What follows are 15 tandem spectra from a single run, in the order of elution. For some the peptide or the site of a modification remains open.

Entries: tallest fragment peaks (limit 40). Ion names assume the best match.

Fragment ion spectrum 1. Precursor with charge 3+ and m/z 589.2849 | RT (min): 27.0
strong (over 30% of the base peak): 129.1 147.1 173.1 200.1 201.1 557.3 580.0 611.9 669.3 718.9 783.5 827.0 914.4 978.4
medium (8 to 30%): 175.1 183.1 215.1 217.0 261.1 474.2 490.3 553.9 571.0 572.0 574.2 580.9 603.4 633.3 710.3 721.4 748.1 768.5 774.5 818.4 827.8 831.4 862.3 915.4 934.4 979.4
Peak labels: 129.1: y1-H2O, 147.1: y1, 173.1: a2, 183.1: b2-H2O, 215.1: b4²⁺, 574.2: y5, 611.9: y10²⁺, 669.3: y11²⁺, 718.9: y12²⁺, 721.4: y6, 774.5: y13-H2O²⁺, 783.5: y13²⁺, 827.0: y14²⁺
Candidates, best first:
1. ISEVDSD(cam)NKFNQQGK [0.55]
2. ISEVD(cam)SDNKFNQQGK [0.10]
3. ISEVDSDNK(cam)FNQQGK [0.10]
4. other [0.25]
The doubt is over which residue is modified.

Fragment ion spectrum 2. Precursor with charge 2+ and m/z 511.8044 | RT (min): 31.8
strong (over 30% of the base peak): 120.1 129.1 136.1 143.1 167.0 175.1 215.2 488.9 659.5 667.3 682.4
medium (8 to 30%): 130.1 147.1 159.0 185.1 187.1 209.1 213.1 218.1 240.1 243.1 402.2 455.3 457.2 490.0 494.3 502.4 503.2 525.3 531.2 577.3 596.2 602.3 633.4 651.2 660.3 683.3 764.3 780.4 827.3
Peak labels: 129.1: y1-H2O, 147.1: y1, 215.2: a2, 218.1: y2, 243.1: b2, 525.3: y4, 596.2: y5, 667.3: y6, 780.4: y7
Candidates, best first:
1. ELIAAIH(cam)AK [0.70]
2. other [0.30]

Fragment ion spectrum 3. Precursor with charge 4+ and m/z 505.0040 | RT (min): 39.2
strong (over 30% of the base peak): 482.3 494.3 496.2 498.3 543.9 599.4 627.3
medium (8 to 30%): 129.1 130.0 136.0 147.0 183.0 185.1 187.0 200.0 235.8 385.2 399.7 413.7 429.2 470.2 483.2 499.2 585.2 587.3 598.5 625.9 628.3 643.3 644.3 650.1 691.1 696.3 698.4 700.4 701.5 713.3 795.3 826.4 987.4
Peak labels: 129.1: y1-H2O or b2²⁺, 147.0: y1, 385.2: b3, 413.7: b7²⁺, 498.3: b4, 499.2: b4 13C, 585.2: b10²⁺, 587.3: y10-H2O²⁺, 627.3: b5, 628.3: b5 13C, 696.3: y12²⁺, 698.4: b6, 700.4: y6-H2O, 826.4: b7
Candidates, best first:
1. VRELEAQVD(cam)AMEAELEK [0.45]
2. VRELEAQVDAMEAELE(cam)K [0.10]
3. VRELEAQVDAMEAE(cam)LEK [0.10]
4. VRELEAQVDAME(cam)AELEK [0.05]
5. other [0.30]
The doubt is over which residue is modified.

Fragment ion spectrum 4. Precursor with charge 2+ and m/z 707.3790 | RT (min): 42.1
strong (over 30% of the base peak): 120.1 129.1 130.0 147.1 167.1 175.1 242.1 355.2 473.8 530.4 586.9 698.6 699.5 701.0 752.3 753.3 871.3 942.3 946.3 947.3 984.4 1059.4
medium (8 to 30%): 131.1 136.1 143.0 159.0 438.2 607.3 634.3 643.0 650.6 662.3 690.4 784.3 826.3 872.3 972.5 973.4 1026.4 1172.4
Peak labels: 120.1: imm F, 129.1: y1-H2O, 147.1: y1, 242.1: b2, 355.2: b3, 438.2: y4, 473.8: y9²⁺, 530.4: y10²⁺, 586.9: y11²⁺, 634.3: a5 or b12²⁺, 650.6: y12²⁺, 662.3: b5, 698.6: prec-H2O²⁺, 752.3: y8, 753.3: y8 13C, 946.3: y9, 947.3: y9 13C, 1059.4: y10, 1172.4: y11
Candidates, best first:
1. IQILH(cam)GGAESGFK [0.70]
2. IQILHGGAE(cam)SGFK [0.05]
3. other [0.25]
The doubt is over which residue is modified.

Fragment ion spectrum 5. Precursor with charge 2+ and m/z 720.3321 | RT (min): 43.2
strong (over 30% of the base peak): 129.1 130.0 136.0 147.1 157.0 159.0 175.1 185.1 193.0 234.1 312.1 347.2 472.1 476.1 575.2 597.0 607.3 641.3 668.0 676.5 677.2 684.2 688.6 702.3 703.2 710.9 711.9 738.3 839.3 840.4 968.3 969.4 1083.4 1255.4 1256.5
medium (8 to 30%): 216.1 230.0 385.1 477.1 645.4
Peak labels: 129.1: y1-H2O, 136.0: imm Y, 147.1: y1, 157.0: a2, 185.1: b2, 216.1: y2-H2O, 234.1: y2, 347.2: y3, 472.1: b4, 476.1: y4, 575.2: y5, 677.2: y11²⁺, 702.3: b6, 710.9: prec-H2O²⁺, 738.3: y6, 839.3: y7, 840.4: y7 13C, 968.3: y8, 1083.4: y9, 1255.4: y10, 1256.5: y10 13C
Candidates, best first:
1. SPD(cam)DETYVEISK [0.60]
2. SPDD(cam)ETYVEISK [0.10]
3. other [0.30]
The doubt is over which residue is modified.

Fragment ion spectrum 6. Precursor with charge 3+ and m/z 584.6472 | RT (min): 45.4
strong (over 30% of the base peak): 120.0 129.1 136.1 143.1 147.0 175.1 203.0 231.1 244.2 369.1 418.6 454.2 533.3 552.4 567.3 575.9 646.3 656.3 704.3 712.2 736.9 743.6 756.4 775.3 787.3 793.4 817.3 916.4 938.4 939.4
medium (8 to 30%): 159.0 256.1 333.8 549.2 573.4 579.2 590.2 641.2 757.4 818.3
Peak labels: 175.1: y1, 333.8: b5²⁺, 369.1: b6²⁺, 418.6: b7²⁺, 590.2: y5, 641.2: y11²⁺, 704.3: y6, 817.3: y7, 916.4: y8
Candidates, best first:
1. KLDDH(cam)AVVINC(cam)ALAR [0.60]
2. KLDD(cam)HAVVINC(cam)ALAR [0.05]
3. KLD(cam)DHAVVINC(cam)ALAR [0.05]
4. other [0.30]
The doubt is over which residue is modified.

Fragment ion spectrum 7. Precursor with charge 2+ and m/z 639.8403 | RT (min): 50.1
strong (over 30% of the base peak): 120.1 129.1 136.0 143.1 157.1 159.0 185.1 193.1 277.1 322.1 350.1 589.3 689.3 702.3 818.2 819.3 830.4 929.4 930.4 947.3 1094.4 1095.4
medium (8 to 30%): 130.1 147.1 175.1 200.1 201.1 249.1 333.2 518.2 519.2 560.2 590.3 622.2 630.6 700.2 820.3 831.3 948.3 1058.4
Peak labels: 147.1: y1, 322.1: a2, 350.1: b2, 560.2: b4-NH3, 589.3: y5, 630.6: prec-H2O²⁺, 702.3: y6, 818.2: b6, 819.3: b6 13C, 830.4: y7, 831.3: y7 13C, 929.4: y8, 930.4: y8 13C
Candidates, best first:
1. YE(cam)VQIQNLSK [0.65]
2. (cam)-YEVQIQNLSK [0.10]
3. other [0.25]
The doubt is over which residue is modified.

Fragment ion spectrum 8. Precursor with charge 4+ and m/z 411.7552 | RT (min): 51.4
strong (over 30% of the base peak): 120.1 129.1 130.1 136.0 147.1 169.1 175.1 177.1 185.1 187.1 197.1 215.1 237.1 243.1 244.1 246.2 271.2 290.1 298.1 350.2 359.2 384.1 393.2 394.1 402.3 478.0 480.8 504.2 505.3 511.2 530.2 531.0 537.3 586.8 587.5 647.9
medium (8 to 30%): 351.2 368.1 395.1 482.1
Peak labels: 147.1: y1, 185.1: a2, 246.2: y2, 350.2: b3, 359.2: y3, 368.1: b6²⁺, 586.8: b10²⁺, 647.9: y11²⁺
Candidates, best first:
1. IVHLD(cam)VRPANILVK [0.45]
2. (cam)-IVHLDVRPANILVK [0.15]
3. IVH(cam)LDVRPANILVK [0.10]
4. other [0.30]
The doubt is over which residue is modified.

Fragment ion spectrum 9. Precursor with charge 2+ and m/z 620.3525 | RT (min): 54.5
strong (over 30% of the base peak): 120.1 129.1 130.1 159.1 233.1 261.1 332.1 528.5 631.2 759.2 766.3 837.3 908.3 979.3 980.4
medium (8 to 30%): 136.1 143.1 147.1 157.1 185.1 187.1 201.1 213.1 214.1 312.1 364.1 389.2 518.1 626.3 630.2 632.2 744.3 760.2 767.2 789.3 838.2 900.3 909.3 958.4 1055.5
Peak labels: 129.1: y1-H2O, 147.1: y1, 157.1: a2, 185.1: b2, 187.1: y2-NH3, 332.1: y3, 518.1: y4, 528.5: y9²⁺, 631.2: y5, 632.2: y5 13C, 744.3: y6, 908.3: b8, 909.3: b8 13C, 958.4: y8, 1055.5: y9
Candidates, best first:
1. IAPDVLLE(cam)QGK [0.60]
2. other [0.40]

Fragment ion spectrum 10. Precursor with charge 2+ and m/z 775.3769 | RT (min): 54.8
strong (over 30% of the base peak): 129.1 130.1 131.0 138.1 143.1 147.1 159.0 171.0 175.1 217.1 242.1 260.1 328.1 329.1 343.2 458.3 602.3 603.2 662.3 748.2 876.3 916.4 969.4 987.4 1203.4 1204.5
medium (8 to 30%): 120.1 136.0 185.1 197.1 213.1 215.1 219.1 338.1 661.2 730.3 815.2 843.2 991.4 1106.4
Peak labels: 120.1: imm F, 129.1: y1-H2O, 131.0: a2, 147.1: y1, 159.0: b2, 242.1: b3-H2O, 260.1: b3, 329.1: b4-H2O, 343.2: y3, 602.3: y10²⁺, 876.3: y7, 991.4: y8, 1106.4: y9, 1203.4: y10, 1204.5: y10 13C
Candidates, best first:
1. SATSPDDFE(cam)SIPVK [0.60]
2. SATSPDD(cam)FESIPVK [0.05]
3. other [0.35]
The doubt is over which residue is modified.

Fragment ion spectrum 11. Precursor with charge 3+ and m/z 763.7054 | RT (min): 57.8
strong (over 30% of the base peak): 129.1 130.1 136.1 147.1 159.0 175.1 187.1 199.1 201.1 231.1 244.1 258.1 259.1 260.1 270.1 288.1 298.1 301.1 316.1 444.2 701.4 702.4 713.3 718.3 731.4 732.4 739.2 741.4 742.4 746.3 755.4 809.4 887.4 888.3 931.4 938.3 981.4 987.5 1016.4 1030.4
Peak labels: 147.1: y1, 159.0: a1, 187.1: b1 or y3²⁺, 260.1: y2, 288.1: a2, 298.1: b2-H2O, 316.1: b2, 444.2: y4, 701.4: y7, 702.4: y7 13C, 746.3: y14²⁺, 887.4: y9, 888.3: y9 13C, 931.4: y17²⁺, 987.5: y18²⁺, 1016.4: y10
Candidates, best first:
1. (cam)-EEIIEKEEDTEGEGAEALIK [0.65]
2. E(cam)EIIEKEEDTEGEGAEALIK [0.10]
3. other [0.25]
The doubt is over which residue is modified.

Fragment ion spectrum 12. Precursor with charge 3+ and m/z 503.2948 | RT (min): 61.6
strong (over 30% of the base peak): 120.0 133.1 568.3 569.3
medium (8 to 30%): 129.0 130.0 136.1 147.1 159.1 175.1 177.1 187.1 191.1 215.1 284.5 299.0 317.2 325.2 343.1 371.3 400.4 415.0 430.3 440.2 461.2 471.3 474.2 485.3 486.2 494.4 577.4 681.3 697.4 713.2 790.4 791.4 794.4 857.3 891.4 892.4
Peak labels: 129.0: y1-H2O, 147.1: y1, 343.1: b3, 400.4: y3, 471.3: y4, 568.3: y5, 569.3: y5 13C, 681.3: y6, 697.4: y12²⁺, 713.2: b6, 794.4: y7
Candidates, best first:
1. LNDLEQLLPARPK via the M+1 peak [0.99]
Calculated mass: 1505.8566 Da
Protein match: Uncharacterized protein (A0A913Y5M1)
Position in protein: 351-363

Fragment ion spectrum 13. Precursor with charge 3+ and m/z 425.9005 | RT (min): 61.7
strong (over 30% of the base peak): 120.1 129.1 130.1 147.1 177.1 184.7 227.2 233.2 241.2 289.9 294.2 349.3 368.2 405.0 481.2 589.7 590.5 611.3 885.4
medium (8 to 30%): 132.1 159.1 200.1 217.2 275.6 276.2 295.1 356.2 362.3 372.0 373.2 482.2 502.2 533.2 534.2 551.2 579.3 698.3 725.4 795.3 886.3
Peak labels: 120.1: imm F, 129.1: y1-H2O, 147.1: y1, 184.7: b3²⁺, 241.2: b4²⁺, 276.2: y4²⁺ or y2-H2O, 289.9: b5²⁺, 294.2: y2, 368.2: b3, 481.2: b4, 533.2: y4-H2O or y8²⁺, 534.2: y4-NH3, 551.2: y4, 589.7: y9²⁺, 698.3: y5, 725.4: b6, 795.3: y6
Candidates, best first:
1. PNRIPFQEFK [0.99]
Calculated mass: 1274.6772 Da

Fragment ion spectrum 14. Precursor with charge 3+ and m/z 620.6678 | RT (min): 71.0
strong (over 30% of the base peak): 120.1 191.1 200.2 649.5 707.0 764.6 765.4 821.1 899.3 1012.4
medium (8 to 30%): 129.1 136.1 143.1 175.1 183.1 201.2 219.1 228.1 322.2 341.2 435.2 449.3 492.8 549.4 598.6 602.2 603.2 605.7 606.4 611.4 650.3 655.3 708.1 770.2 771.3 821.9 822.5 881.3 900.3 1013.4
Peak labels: 120.1: imm F, 175.1: y1, 191.1: a2, 219.1: b2, 449.3: y7²⁺, 492.8: y8²⁺, 549.4: y9²⁺, 649.5: y11²⁺ or b6, 707.0: y12²⁺, 764.6: y13²⁺, 770.2: b14-H2O²⁺, 821.1: y14²⁺
Candidates, best first:
1. AFIDDSIISPPRPFQR via the M+1 peak [0.99]
Calculated mass: 1857.9737 Da
Protein match: glutamate carboxypeptidase II (A0A913XDC6)
Position in protein: 666-681

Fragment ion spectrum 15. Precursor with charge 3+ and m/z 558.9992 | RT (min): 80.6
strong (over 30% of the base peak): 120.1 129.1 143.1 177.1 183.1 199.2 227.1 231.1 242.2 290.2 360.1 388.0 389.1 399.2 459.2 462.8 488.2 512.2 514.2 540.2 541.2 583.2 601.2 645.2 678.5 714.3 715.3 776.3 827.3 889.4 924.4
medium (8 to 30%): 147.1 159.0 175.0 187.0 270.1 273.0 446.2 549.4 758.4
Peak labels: 143.1: a1, 175.0: y1, 242.2: a2, 270.1: b2, 399.2: b3, 462.8: y8²⁺, 512.2: b4, 514.2: y4, 583.2: b5, 601.2: y5, 714.3: y6, 715.3: y6 13C, 827.3: y7, 924.4: y8
Candidates, best first:
1. (cam)-IVEIAPAPLISPELR [0.70]
2. other [0.30]

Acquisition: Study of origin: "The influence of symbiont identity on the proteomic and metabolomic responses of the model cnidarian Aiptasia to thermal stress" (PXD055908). Source species: Exaiptasia diaphana. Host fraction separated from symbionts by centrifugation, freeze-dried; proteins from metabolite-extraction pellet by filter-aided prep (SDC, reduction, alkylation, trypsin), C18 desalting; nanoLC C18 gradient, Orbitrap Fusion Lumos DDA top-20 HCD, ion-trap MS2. Conditions of this sample: material: host tissue fraction (symbionts removed). For digestion, trypsin was used. The fragmentation method was HCD, and the measurements were made on Orbitrap Fusion Lumos. MS2 resolution: low (0.5 m/z tolerance).